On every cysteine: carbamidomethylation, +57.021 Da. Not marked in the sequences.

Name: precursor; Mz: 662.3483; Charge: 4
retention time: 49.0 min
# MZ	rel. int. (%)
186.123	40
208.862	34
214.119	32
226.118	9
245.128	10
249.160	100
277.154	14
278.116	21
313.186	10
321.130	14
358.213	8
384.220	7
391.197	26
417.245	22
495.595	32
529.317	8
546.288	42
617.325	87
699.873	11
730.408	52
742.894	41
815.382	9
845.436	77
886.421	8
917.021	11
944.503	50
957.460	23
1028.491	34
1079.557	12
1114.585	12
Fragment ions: a2 249.16 | y5 617.33 | y7 845.44 | y6 730.41 | y8 944.50 | y4 546.29 | internal-NV-CO 186.12 | internal-NV 214.12 | b3 391.20 | y3 417.25 | b2 277.15 | internal-NVV 313.19 | internal-NVVA 384.22
Candidate sequences:
- LYNVVAYHVDKETGIVDLAEIER | 0.90
Modifications: none | Elemental formula: C119H188N30O38 | Precursor mass error: -2.3 ppm | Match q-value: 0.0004 | Protein's organism: Amycolatopsis mediterranei | Precursor neutral mass: 2645.364 Da | Order not fixed by the main ion series: L1-Y2, V4-I15, I21-R23

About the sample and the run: Sample: Amycolatopsis mediterranei S699. Recorded for this sample: material: cells. Cleaved with trypsin. What were the spectra measured on? Q Exactive.